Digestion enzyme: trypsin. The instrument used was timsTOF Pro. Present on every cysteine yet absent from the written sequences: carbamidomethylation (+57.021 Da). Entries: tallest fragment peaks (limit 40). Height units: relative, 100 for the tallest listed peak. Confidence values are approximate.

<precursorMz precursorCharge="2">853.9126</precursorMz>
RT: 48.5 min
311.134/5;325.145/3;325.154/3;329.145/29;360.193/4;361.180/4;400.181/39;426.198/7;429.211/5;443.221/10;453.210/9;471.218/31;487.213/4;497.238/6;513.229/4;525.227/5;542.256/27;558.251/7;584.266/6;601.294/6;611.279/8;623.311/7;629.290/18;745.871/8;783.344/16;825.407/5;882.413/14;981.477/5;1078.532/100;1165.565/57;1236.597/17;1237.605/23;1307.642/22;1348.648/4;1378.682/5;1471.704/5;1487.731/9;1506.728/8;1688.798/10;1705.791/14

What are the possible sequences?
AEQAAASPVVCYVADR
Confidence in the match: 0.99

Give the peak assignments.
b3-H2O+ 311.13
b3+ 329.15
y3+ 361.18
b4+ 400.18
y4-NH3+ 443.22
b5-H2O+ 453.21
b5+ 471.22
b6-NH3+ 525.23
b6+ 542.26
a7+ 601.29
b7-H2O+ 611.28
y5+ 623.31
b7+ 629.29
y6+ 783.34
b9+ 825.41
y7+ 882.41
y8+ 981.48
y9+ 1078.53
y10+ 1165.57
y11+ 1236.60
y11+ isotope 1237.61
y12+ 1307.64
y13+ 1378.68
y14+ 1506.73

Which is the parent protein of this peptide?
Follistatin-related protein 1 (A0A8C7QNC2, Oncorhynchus mykiss), residues 101 to 116 (not unique: other genes encoding it, 6).